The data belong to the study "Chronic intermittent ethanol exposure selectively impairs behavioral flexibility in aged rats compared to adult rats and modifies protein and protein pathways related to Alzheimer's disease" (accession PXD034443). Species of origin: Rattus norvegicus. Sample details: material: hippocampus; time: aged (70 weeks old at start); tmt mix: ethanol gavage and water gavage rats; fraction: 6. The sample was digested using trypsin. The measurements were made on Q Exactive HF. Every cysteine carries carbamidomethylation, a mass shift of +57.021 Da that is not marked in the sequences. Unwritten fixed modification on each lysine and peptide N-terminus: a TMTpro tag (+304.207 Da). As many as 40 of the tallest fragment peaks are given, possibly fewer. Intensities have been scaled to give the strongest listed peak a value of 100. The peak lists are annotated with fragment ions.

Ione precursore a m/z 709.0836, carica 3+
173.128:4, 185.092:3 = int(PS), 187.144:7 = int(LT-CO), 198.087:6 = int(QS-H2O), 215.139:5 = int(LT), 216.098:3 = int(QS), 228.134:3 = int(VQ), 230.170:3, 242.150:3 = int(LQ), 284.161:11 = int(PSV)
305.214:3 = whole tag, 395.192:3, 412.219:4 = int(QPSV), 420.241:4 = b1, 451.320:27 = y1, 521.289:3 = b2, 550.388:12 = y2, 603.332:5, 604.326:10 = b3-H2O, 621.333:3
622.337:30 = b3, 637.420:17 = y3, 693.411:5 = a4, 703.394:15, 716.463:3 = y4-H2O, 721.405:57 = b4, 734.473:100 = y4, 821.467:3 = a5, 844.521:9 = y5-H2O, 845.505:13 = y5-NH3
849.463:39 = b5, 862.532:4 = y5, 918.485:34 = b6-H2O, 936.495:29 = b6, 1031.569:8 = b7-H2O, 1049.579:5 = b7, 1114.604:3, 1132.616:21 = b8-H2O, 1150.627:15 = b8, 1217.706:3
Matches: {"DTTVQSLTLQPSVK": "firm, 99%"}
Mods: only the fixed ones; Formula: C81[13C]14H163N19[15N]4O30; Matched intensity: 93%; Backbone bonds with an ion: 13 of 13; Order taken from the database: none